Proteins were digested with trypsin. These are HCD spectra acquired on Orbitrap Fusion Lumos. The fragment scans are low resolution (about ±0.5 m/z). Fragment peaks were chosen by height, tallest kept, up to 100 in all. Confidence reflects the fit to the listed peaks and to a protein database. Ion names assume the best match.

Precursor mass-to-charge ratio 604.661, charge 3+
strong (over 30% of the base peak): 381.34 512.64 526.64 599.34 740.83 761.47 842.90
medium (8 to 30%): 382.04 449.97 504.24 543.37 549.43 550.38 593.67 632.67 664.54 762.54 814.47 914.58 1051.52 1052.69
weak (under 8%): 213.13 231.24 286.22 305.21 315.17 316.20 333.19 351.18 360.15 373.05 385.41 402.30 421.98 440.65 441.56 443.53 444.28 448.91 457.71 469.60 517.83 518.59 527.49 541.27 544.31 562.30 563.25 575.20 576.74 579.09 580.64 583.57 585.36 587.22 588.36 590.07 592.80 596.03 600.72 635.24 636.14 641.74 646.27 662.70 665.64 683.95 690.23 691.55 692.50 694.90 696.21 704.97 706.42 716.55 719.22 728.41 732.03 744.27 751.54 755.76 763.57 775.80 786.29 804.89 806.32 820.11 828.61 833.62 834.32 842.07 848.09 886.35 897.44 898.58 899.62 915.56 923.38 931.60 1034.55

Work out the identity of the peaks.
842.90: y14 2+
740.83: y12 2+
761.47: y6
526.64: b9 2+
381.34: y6 2+
549.43: y4
762.54: y6 iso1
664.54: y5
504.24: b13 3+
1051.52: b9
543.37: y13 3+
632.67: b11 2+
550.38: y4 iso1
449.97: y7 2+
914.58: b8
333.19: b3
898.58: y7
915.56: b8 iso1
665.64: y5 iso1
899.62: y7 iso1

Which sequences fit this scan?
* KGFPNRTLHPDFVQR (very high)